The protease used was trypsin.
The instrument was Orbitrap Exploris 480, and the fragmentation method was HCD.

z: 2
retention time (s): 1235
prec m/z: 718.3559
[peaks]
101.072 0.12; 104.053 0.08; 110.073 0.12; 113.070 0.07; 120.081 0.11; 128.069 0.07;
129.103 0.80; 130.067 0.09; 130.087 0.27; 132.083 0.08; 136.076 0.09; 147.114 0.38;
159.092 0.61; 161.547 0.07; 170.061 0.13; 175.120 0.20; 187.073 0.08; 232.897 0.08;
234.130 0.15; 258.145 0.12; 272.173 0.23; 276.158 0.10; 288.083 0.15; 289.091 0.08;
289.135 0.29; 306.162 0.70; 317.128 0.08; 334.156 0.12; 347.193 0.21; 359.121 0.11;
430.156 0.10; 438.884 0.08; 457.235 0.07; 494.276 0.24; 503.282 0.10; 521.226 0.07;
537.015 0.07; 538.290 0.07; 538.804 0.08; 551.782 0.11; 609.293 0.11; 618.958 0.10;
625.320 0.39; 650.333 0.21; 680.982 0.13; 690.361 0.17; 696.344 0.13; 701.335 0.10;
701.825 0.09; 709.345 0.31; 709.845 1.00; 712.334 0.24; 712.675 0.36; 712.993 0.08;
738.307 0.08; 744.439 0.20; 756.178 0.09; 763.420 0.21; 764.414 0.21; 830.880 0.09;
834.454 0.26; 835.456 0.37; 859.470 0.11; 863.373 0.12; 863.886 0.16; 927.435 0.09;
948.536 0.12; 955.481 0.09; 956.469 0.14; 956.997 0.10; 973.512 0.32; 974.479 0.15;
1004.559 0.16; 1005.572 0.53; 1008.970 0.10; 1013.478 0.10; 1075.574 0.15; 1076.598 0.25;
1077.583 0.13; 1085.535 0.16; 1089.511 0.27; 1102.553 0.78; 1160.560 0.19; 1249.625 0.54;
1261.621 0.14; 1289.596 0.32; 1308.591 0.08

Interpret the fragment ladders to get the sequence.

Taking the precursor at m/z 718.3559 with its charge of 2+, we get a neutral mass of 1434.697 Da.

In the y series, reading runs from the C-terminus and begins at water plus a proton (19.018):
y1 147.114: +128.096 = K
y2 276.158: +129.044 = E
y3 347.193: +71.035 = A
y(n) 744.439: +397.246 = an unread stretch
y(n) 859.470: +115.031 = D
y(n) 973.512: +114.042 = N
y(n) 1102.553: +129.041 = E
y(n) 1249.625: +147.072 = F
Remainder from the last y ion to MH+: 186.08 = W

We read the b series from the N-terminus, starting from a proton (1.007):
b2 334.156: +333.149 = maybe F + W; order not shown
b(n) 1089.511: +755.355 = an unread stretch
b(n) 1160.560: +71.049 = A
b(n) 1289.596: +129.036 = E
MH+ minus water minus the last b ion: 128.10 = K

Reading, N- to C-terminus: WFEND(397.246 Da)AEK (unresolved stretches are given as masses).

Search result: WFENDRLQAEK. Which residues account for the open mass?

- RLQ: calculated 397.244, observed 397.246
Its calculated mass is 1434.689 Da, and the precursor gives 1434.697.

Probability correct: 0.99
Fragment matches: 101.07: imm Q, 120.08: imm F, 129.10: y1-H2O, 130.09: y1-NH3, 147.11: y1, 159.09: imm W, 258.15: y2-H2O, 276.16: y2, 306.16: a2, 334.16: b2, 347.19: y3, 359.12: internal-END, 457.24: y4-H2O, 551.78: y9(2+), 625.32: y10(2+), 709.35: precursor-H2O(2+), 709.85: precursor-NH3(2+), 744.44: y6, 859.47: y7, 956.47: y8-NH3, 973.51: y8, 1085.54: y9-NH3, 1089.51: b8, 1102.55: y9, 1160.56: b9, 1249.63: y10, 1289.60: b10